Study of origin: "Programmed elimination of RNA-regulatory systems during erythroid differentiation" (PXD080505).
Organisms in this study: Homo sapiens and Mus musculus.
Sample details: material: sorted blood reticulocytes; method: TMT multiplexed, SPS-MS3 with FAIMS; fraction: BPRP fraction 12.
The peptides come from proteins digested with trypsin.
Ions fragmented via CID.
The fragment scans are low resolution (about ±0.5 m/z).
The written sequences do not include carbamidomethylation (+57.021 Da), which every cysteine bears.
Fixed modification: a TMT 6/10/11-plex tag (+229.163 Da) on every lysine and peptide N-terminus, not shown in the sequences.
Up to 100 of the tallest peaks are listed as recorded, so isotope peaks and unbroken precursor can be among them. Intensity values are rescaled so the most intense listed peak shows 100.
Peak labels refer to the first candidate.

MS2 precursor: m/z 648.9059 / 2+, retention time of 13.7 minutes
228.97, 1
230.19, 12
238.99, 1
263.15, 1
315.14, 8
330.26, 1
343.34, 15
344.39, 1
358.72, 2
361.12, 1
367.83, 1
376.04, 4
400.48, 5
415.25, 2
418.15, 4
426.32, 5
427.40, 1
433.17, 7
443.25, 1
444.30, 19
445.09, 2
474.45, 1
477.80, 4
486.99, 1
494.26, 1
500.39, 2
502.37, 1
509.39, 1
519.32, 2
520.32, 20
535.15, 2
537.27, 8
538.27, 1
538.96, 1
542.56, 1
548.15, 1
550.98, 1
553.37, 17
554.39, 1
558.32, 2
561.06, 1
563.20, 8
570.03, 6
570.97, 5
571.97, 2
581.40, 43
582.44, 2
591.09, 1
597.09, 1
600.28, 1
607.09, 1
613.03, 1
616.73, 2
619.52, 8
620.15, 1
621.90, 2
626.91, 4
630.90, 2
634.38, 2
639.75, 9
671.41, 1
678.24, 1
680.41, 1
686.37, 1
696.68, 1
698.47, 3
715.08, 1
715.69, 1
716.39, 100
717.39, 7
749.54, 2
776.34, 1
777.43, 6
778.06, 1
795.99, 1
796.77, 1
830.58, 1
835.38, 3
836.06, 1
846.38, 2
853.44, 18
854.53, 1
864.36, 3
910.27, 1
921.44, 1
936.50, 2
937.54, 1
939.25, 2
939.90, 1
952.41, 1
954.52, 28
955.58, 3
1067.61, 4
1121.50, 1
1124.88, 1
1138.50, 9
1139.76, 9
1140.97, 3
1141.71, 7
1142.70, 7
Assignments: 315.14 -> a_1; 343.34 -> b_1; 426.32 -> b_2-18; 427.40 -> b_2-18 13C; 433.17 -> y_2; 444.30 -> b_2; 477.80 -> y_7^2; 520.32 -> y_3; 553.37 -> a_3; 563.20 -> b_3-18; 581.40 -> b_3; 582.44 -> b_3 13C; 619.52 -> y_4; 639.75 -> parent-18^2; 698.47 -> y_5-18; 716.39 -> y_5; 717.39 -> y_5 13C; 777.43 -> b_5; 835.38 -> y_6-18; 853.44 -> y_6; 854.53 -> y_6 13C; 864.36 -> b_6; 954.52 -> y_7; 955.58 -> y_7 13C
Sequence: ITHPVSGK [99%]
Mods: only the fixed ones
Calculated mass: 1295.7967 Da
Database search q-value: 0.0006
Protein: ADP-ribose pyrophosphatase, mitochondrial (Nudt9, Q8BVU5)
Protein positions: 187-194
Organism: Mus musculus
Observed mass: 1295.797 Da